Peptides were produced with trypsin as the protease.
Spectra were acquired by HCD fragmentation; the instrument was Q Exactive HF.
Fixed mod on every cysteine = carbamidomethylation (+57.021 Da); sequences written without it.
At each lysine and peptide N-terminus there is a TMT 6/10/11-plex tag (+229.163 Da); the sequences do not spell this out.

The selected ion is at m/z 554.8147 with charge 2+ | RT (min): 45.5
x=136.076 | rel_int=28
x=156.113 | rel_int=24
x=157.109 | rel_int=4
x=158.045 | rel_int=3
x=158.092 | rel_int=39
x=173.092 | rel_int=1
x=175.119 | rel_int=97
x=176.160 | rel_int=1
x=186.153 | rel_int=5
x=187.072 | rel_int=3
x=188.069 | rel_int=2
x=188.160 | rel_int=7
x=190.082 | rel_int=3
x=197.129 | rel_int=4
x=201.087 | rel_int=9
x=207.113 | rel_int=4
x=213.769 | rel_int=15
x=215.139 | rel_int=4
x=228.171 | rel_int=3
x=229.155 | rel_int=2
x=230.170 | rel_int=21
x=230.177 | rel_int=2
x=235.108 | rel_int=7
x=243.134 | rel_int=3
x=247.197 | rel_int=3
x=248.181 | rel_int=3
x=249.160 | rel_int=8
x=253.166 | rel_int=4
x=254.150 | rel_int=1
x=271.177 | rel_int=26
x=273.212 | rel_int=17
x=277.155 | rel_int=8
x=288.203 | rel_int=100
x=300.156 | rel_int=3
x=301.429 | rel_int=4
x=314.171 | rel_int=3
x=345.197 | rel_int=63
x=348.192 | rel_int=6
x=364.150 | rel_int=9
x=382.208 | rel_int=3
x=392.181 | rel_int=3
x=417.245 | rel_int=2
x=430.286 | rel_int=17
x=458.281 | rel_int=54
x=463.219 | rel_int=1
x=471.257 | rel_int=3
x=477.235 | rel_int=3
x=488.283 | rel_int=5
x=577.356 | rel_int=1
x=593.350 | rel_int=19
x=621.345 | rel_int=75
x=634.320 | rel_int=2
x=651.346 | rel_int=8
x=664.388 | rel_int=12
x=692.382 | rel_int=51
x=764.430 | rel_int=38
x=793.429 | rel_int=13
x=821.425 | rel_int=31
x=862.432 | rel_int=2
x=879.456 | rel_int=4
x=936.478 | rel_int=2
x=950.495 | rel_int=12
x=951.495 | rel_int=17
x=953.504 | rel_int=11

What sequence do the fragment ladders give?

Precursor m/z = 554.8147, charge = 2+, neutral mass = 1107.615 Da.

Take water plus a proton (19.018) as the start and read the y series from the C-terminus:
y1 175.119: +156.101 = R
y2 288.203: +113.084 = L/I
y3 417.245: +129.042 = E
y4 488.283: +71.038 = A
y5 651.346: +163.063 = Y
y6 764.430: +113.084 = L/I
Gap from the last y ion to MH+: 344.19 = D with the terminal +229.16

b series, reading in from the N-terminus, initial value a proton (1.007):
b1 345.197: +344.190 = D with the terminal +229.16
b2 458.281: +113.084 = L/I
b3 621.345: +163.064 = Y
b4 692.382: +71.037 = A
b5 821.425: +129.043 = E
Gap between the last b ion and the whole peptide (MH+, less water): 269.19 = a gap, perhaps L/I + R

It matches DLYAELR, which is 1107.613 Da by calculation. Telling L from I takes more than these masses.

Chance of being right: 0.99
Assignments: 136.076: Imm-Y; 157.109: y1-H2O; 158.092: y1-NH3; 173.092: int. AE-CO; 175.119: y1; 201.087: int. AE; 207.113: int. YA-CO; 215.139: int. EL-CO; 230.170: intact tag; 235.108: int. YA; 243.134: int. EL; 249.160: int. LY-CO; 271.177: y2-NH3; 277.155: int. LY; 288.203: y2; 314.171: int. AEL; 345.197: b1; 348.192: int. LYA; 364.150: int. YAE; 417.245: y3; 430.286: a2; 458.281: b2; 471.257: y4-NH3; 477.235: int. LYAE; 488.283: y4; 593.350: a3; 621.345: b3; 634.320: y5-NH3; 651.346: y5; 664.388: a4; 692.382: b4; 764.430: y6; 793.429: a5; 821.425: b5